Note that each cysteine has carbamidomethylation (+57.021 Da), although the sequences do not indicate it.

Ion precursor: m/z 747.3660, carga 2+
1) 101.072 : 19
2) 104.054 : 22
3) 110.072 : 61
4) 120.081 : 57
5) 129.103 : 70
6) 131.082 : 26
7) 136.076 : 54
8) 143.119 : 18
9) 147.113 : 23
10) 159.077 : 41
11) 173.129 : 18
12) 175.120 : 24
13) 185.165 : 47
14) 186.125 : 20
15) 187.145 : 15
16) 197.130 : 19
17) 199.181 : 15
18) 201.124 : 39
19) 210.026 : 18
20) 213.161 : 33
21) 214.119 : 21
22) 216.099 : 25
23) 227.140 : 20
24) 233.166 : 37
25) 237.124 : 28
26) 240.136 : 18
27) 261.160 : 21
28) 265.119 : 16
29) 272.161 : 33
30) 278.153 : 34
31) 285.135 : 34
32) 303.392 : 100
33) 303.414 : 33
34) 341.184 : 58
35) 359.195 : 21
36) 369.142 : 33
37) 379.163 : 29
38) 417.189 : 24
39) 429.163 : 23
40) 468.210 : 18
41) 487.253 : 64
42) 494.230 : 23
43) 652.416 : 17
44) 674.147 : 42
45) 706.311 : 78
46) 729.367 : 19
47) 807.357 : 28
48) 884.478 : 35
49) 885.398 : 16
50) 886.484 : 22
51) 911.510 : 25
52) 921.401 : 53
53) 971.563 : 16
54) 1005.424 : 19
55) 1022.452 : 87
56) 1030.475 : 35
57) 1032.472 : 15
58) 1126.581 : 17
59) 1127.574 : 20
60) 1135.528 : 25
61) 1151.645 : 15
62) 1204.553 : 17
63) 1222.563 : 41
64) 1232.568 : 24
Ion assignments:
147.113  y1
278.153  y2
494.230  y4
706.311  y6
807.357  y7
921.401  y8
1022.452  y9
1135.528  y10
1222.563  y11
159.077  b2
272.161  b3
359.195  b4
129.103  y1-H2O
1005.424  y9-NH3
1204.553  y11-H2O
341.184  b4-H2O
131.082  a2
429.163  PDTD internal
104.054  imm. M
Potential peptides:
  SAISLTNTPDTDMK (confidence 0.99)
Mods: none
Chemical formula: C61H104N16O25S
Monoisotopic mass: 1492.7079 Da
Bond coverage: 10 of 13
Protein match: Hydroxysteroid dehydrogenase-like protein 2 (Hsdl2, Q9VB10)
Protein positions: 102-115
Protein's organism: Drosophila melanogaster
Neutral mass: 1492.717 Da

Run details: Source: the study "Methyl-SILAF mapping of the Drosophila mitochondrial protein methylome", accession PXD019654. The sample was taken from Drosophila melanogaster. Digestion was done with trypsin. Precursors were fragmented using HCD.